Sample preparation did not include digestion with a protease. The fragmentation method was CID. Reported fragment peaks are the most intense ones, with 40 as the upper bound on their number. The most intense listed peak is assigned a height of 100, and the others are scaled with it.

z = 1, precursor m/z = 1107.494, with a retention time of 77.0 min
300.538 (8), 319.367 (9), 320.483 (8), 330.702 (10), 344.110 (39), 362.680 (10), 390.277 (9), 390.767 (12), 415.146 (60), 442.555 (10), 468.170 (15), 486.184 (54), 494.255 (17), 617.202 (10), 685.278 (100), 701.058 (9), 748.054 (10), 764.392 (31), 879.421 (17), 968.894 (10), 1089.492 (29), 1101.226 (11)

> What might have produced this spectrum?
1. [Acetyl]-GEDAAQAEKF (prob. 99%)

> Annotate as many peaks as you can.
b3 344.110, b4 415.146, b5-H2O 468.170, b5 486.184, y4 494.255, b7 685.278, y7 764.392, y8 879.421, precursor-H2O 1089.492

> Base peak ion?
For m/z 685.278, the assignment is b7: the first 7 residues (GEDAAQA), charge 1+.

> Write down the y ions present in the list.
y4, y7 and y8.

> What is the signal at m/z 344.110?
Ion: b3. m/z: 344.110. Corresponds to the first 3 residues (GED), charge 1+.

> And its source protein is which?
Caveolae-associated protein 2 (CAVIN2, O95810), residues 2 to 11.